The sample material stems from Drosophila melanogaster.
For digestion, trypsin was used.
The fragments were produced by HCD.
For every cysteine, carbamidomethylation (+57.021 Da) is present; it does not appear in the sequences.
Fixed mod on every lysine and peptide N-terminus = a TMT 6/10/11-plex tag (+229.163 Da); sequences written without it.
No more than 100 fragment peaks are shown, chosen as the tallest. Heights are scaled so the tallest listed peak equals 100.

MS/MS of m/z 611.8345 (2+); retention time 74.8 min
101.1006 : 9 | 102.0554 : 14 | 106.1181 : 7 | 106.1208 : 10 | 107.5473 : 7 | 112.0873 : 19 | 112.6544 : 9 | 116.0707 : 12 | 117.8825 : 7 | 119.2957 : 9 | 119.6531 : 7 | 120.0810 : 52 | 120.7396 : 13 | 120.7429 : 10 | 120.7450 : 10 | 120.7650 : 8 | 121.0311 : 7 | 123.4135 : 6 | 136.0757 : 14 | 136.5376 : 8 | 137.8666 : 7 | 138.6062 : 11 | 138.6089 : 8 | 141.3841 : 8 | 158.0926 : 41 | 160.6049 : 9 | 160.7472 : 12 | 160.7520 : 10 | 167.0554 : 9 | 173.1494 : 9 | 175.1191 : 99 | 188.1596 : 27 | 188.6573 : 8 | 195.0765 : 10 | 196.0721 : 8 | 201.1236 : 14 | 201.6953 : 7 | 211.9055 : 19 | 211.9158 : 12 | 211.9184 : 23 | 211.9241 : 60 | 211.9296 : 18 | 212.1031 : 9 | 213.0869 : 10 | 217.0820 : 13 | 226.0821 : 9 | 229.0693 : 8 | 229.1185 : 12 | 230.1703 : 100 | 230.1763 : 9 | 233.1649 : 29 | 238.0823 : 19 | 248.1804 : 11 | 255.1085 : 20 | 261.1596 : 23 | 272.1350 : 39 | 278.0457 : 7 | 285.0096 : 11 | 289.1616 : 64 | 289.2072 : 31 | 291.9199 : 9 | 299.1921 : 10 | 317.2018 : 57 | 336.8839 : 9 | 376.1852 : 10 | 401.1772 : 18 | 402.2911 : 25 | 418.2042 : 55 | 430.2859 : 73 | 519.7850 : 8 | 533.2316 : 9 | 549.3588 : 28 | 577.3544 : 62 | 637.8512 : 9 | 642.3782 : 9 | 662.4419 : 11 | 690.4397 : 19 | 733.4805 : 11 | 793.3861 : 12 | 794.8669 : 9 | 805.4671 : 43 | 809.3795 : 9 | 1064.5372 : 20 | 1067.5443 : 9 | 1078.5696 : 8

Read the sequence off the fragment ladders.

Since the precursor at m/z 611.8345 has charge 2+, its neutral mass is 1221.654 Da.

y ions: C-terminus first, starting mass water plus a proton (19.018):
y1 175.1191: +156.1013 = R
y2 289.1616: +114.0425 = N
y3 418.2042: +129.0426 = E
y4 533.2316: +115.0274 = D
y6 793.3861: +260.1545 = a gap consistent with F + L/I
Difference between MH+ and the last y ion: 429.28 = a gap consistent with L/I + S, or T + V, after taking off the terminal +229.16

b fragments, read from the N-terminus, starting with one proton (1.007):
b1 317.2018: +316.1945 = S with the terminal +229.16
b2 430.2859: +113.0841 = L/I
b3 577.3544: +147.0685 = F
b4 690.4397: +113.0853 = L/I
b5 805.4671: +115.0274 = D
Step from the final b ion to the whole peptide (MH+ - H2O): 399.18 = a stretch that the mass alone does not identify

The peptide that matches is SLFLDENR, with a calculated mass of 1221.656 Da. Note that the steps do not separate L from I.

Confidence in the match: 99%
Peak labels:
m/z 102.06: Imm-E
m/z 112.09: Imm-R-NH3
m/z 120.08: Imm-F
m/z 158.09: y1-NH3
m/z 175.12: y1
m/z 201.12: int LD-CO
m/z 229.12: int LD
m/z 230.17: whole tag
m/z 233.16: int LF-CO
m/z 261.16: int LF
m/z 272.14: y2-NH3
m/z 289.16: y2
m/z 289.21: a1
m/z 317.20: b1
m/z 376.19: int FLD
m/z 401.18: y3-NH3
m/z 402.29: a2
m/z 418.20: y3
m/z 430.29: b2
m/z 533.23: y4
m/z 549.36: a3
m/z 577.35: b3
m/z 662.44: a4
m/z 690.44: b4
m/z 793.39: y6
m/z 805.47: b5